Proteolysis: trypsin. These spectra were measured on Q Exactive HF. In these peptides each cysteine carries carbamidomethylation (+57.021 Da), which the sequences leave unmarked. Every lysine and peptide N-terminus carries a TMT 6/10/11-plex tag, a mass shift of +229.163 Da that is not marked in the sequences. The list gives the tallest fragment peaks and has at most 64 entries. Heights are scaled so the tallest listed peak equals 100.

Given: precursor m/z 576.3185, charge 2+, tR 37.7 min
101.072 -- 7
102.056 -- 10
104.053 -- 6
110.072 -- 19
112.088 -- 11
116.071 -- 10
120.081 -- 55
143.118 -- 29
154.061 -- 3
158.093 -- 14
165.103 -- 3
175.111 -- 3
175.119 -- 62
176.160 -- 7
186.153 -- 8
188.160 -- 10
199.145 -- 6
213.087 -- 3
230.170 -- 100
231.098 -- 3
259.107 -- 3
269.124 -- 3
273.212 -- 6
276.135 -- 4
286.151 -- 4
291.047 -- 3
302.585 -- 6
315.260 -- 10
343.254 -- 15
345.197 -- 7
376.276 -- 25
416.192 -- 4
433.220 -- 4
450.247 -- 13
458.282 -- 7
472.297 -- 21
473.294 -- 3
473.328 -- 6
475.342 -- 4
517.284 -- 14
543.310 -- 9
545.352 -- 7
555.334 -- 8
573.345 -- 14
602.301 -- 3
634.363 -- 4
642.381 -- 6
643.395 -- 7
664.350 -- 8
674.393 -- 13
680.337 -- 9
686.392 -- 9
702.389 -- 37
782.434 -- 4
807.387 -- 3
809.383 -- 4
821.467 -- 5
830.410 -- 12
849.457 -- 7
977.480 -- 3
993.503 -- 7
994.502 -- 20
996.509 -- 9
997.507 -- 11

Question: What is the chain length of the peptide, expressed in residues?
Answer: Number of residues: 7.

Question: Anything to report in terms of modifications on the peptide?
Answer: No, nothing to report.

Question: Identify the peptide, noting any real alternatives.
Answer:
1. LETEFQR - near certain

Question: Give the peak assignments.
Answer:
m/z 230.17: tag ion
m/z 175.12: y(1)
m/z 120.08: F immonium
m/z 702.39: b(4)
m/z 472.30: b(2)
m/z 343.25: b(1)
m/z 158.09: y(1)-NH3
m/z 573.35: b(3)
m/z 674.39: a(4)
m/z 450.25: y(3)
m/z 112.09: R-NH3 immonium
m/z 315.26: a(1)
m/z 102.06: E immonium
m/z 680.34: y(5)
m/z 555.33: b(3)-H2O
m/z 101.07: Q immonium
m/z 849.46: b(5)
m/z 545.35: a(3)
m/z 821.47: a(5)
m/z 286.15: y(2)-NH3
m/z 433.22: y(3)-NH3
m/z 809.38: y(6)

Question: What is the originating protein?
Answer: Extracellular matrix protein 1 (Ecm1, Q61508), residues 360 to 366 (not unique: other genes encoding it, 1).

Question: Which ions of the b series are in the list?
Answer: b1, b2, b3, b4 and b5.

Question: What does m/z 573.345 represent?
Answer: The m/z 573.345 peak is b(3), meaning the first 3 residues (LET), charge 1+.

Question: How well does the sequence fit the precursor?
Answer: The theoretical m/z is 576.3165, which gives an error of +3.4 ppm.